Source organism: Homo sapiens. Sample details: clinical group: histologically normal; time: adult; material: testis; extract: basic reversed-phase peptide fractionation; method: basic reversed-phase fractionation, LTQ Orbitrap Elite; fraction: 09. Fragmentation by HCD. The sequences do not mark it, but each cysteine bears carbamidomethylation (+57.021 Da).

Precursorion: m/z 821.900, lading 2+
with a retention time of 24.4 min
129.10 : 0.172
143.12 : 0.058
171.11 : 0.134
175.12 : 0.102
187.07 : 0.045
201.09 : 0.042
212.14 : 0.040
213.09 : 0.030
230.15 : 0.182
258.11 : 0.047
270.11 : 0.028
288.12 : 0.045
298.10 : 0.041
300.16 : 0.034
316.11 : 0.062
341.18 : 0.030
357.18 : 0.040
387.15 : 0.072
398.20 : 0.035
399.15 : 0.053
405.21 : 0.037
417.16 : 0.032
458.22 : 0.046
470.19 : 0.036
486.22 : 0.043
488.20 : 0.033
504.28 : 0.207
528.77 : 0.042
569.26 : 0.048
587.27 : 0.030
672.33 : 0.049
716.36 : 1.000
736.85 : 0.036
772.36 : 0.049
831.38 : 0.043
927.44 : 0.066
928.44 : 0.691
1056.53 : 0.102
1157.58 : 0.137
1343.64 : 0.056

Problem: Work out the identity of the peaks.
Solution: 175.12 y1 +R; 405.21 y3 +TE; 504.28 y4 +V; 716.36 y6 +PD; 831.38 y7 +D; 928.44 y8 +P; 1056.53 y9 +K; 528.77 y9^2; 1157.58 y10 +T; 1343.64 y12 +GE; 672.33 y12^2; 736.85 y13^2 +E; 772.36 y14^2 +A; 171.11 b2 +VA; 300.16 b3 +E; 357.18 b4 +G; 486.22 b5 +E; 587.27 b6 +T; 927.44 b9 +KPD; 569.26 b6-H2O; 143.12 a2; 458.22 a5; 187.07 int(EG); 201.09 int(AE); 212.14 int(TK-H2O); 213.09 int(PD); 230.15 int(TK); 258.11 int(AEG); 270.11 int(GET-H2O); 288.12 int(GET); 298.10 int(EGE-H2O); 316.11 int(EGE); 341.18 int(KPD); 387.15 int(AEGE); 417.16 int(EGET)

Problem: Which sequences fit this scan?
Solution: VAEGETKPDPDVTER 0.99

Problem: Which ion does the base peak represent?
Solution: mz=716.36; ion=y6; description=the last 6 residues (PDVTER), charge 1+

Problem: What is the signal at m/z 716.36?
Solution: The ion y6 gives the peak at m/z 716.36; it corresponds to the last 6 residues (PDVTER), charge 1+.

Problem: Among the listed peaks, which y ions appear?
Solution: y1, y3, y4, y6, y7, y8, y9, y10, y12, y13 and y14.